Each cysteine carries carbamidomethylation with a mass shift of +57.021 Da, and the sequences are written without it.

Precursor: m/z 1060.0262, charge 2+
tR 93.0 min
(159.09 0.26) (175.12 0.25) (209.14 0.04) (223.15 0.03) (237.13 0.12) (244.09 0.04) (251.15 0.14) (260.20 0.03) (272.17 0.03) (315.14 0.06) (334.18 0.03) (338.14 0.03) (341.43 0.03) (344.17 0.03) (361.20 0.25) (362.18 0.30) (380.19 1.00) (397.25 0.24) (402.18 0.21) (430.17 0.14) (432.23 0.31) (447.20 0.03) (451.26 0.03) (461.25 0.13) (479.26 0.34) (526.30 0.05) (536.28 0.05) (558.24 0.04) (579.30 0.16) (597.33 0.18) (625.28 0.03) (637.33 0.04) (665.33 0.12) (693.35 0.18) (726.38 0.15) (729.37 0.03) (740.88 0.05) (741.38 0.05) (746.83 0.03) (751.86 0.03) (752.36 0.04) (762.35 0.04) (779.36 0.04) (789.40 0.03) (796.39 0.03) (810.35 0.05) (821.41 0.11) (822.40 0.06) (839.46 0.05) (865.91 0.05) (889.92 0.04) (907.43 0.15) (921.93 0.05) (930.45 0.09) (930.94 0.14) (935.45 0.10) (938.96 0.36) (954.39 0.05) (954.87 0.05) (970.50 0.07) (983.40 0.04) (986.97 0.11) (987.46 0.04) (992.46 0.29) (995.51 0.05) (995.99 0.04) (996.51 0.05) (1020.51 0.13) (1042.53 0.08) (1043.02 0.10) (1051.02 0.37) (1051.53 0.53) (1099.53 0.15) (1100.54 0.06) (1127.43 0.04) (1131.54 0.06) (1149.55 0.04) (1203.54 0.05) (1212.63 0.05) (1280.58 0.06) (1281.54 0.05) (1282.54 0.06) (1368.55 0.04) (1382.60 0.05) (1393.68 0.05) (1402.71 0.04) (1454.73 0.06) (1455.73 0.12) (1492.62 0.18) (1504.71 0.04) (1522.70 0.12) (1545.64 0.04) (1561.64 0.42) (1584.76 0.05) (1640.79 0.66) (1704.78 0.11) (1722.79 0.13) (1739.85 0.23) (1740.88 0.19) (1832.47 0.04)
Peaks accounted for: 260.20 -> y2 +LK, 397.25 -> y3 +H, 526.30 -> y4 +E, 597.33 -> y5 +A, 726.38 -> y6 +E, 839.46 -> y7 +L, 970.50 -> y8 +M, 1099.53 -> y9 +E, 1212.63 -> y10 +I, 1454.73 -> y12 +NQ, 1640.79 -> y14 +GE, 1739.85 -> y15 +V, 938.96 -> y16^2 +H, 995.51 -> y17^2 +L, 380.19 -> b3 +ELH, 479.26 -> b4 +V, 536.28 -> b5 +G, 665.33 -> b6 +E, 779.36 -> b7 +N, 907.43 -> b8 +Q, 1020.51 -> b9 +I, 1149.55 -> b10 +E, 1280.58 -> b11 +M, 1393.68 -> b12 +L, 1522.70 -> b13 +E, 1722.79 -> b15 +AE, 930.45 -> b16^2 +H, 986.97 -> b17^2 +L, 362.18 -> b3-H2O, 461.25 -> b4-H2O, 762.35 -> b7-NH3, 1131.54 -> b10-H2O, 1504.71 -> b13-H2O, 1704.78 -> b15-H2O, 921.93 -> b16-NH3^2, 451.26 -> a4, 637.33 -> a6, 1051.02 -> prec-H2O^2, 1051.53 -> prec-NH3^2, 209.14 -> internal HV-CO, 223.15 -> internal LH-CO, 237.13 -> internal HV, 244.09 -> internal EN, 251.15 -> internal LH, 338.14 -> internal AEH, 930.94 -> b16^2 13C
Leading candidate: ELHVGENQIEMLEAEHLK
Confidence: 99%
Mods: none | Calculated monoisotopic mass: 2118.0416 Da | Precursor error: -1.7 ppm | Intensity explained: 59% | Observed mass: 2118.038 Da | Order not fixed by the main ion series: none

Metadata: Species of origin: Homo sapiens. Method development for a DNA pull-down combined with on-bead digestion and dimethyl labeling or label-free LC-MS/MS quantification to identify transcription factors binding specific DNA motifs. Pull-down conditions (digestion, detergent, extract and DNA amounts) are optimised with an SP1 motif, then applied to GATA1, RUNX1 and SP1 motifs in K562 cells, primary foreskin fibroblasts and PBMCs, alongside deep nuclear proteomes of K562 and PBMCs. Conditions of this sample: strain: K562; treatment: none (nuclear proteome); extract: nuclear extract, FASP digest; method: label-free, SAX fractionation; fraction: SAX pH 4. The digest was prepared with trypsin. The fragments were produced by HCD.